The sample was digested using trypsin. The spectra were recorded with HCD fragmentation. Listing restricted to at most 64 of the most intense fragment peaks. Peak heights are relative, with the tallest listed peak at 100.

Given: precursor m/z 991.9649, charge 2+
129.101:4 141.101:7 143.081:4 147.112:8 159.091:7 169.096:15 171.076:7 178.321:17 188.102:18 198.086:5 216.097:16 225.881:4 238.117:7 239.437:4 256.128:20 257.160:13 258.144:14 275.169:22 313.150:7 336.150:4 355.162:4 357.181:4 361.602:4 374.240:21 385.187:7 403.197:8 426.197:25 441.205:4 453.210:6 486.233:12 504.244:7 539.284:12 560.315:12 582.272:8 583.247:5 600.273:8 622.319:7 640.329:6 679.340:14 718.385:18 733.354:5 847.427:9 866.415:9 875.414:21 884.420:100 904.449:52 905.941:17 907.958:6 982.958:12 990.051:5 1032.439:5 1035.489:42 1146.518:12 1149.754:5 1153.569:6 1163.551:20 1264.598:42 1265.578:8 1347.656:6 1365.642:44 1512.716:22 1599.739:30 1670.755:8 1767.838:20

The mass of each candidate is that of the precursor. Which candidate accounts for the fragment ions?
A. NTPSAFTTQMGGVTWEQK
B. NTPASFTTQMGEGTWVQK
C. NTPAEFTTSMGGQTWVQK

Choose B, NTPASFTTQMGEGTWVQK.

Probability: 0.99
Annotation: 147.112 y1+, 275.169 y2+, 374.240 y3+, 560.315 y4+, 718.385 y6+, 847.427 y7+, 904.449 y8+, 1035.489 y9+, 1163.551 y10+, 582.272 y10++, 1264.598 y11+, 1365.642 y12+, 1512.716 y13+, 1599.739 y14+, 1670.755 y15+, 1767.838 y16+, 884.420 y16++, 216.097 b2+, 313.150 b3+, 129.101 y1-H2O+, 257.160 y2-H2O+, 258.144 y2-NH3+, 1146.518 y10-NH3+, 1347.656 y12-H2O+, 875.414 y16-H2O++, 198.086 b2-H2O+, 453.210 b5-H2O+, 600.273 b6-H2O+, 188.102 a2+, 982.958 p-H2O++, 141.101 int(PA-CO), 169.096 int(PA), 238.117 int(PAS-H2O), 256.128 int(PAS), 403.197 int(PASF), 504.244 int(PASFT), 159.091 imm W